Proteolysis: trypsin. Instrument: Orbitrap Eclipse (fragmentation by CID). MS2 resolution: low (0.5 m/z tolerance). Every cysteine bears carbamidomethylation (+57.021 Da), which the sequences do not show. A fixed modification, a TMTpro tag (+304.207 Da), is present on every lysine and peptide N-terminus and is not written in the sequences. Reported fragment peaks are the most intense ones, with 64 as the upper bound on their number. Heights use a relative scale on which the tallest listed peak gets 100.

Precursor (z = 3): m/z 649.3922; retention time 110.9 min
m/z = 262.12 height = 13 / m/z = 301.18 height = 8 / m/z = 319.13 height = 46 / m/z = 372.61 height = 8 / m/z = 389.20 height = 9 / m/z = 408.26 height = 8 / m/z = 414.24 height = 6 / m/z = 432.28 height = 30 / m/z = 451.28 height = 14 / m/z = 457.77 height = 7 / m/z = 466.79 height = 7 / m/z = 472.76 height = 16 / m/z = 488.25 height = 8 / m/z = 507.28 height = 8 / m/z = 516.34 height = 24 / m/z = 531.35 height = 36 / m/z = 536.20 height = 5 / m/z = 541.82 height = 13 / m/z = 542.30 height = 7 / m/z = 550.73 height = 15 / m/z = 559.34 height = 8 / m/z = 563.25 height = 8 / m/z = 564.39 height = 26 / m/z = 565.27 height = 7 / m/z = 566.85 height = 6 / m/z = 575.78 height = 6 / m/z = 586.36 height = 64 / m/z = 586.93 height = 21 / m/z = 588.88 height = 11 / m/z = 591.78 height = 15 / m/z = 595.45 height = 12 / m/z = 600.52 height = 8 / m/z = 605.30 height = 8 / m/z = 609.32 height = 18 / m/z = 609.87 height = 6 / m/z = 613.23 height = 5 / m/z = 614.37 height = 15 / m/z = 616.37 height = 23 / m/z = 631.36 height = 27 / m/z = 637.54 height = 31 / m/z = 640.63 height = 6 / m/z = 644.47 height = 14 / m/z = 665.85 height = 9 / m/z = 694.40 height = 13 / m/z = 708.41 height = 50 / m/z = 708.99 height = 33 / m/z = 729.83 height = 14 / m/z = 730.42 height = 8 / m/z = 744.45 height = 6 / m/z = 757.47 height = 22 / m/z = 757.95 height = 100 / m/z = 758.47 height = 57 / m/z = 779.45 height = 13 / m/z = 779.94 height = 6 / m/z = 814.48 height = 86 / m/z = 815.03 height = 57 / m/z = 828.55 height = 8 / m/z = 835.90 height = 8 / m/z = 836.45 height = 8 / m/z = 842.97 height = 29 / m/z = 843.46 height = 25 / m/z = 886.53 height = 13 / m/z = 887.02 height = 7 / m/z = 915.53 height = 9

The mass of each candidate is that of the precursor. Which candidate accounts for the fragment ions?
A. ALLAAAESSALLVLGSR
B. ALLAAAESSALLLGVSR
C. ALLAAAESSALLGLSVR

Answer: A
Matched b and y ion counts: 11 for A, 9 for B and 8 for C.

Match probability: 99%
Fragment matches: 757.95 b13++ | 814.48 b14++ | 586.36 b10-H2O++ | 708.41 b12++ | 319.13 y3 | 531.35 y5 | 637.54 y13++ | 432.28 y4 | 842.97 b15++ | 516.34 b8++ | 757.47 y7 | 644.47 y6 | 262.12 y2 | 886.53 b16++ | 595.45 b10++ | 915.53 y9 | 507.28 b8-H2O++ | 301.18 y3-H2O | 828.55 y8 | 744.45 b5 | 414.24 y4-H2O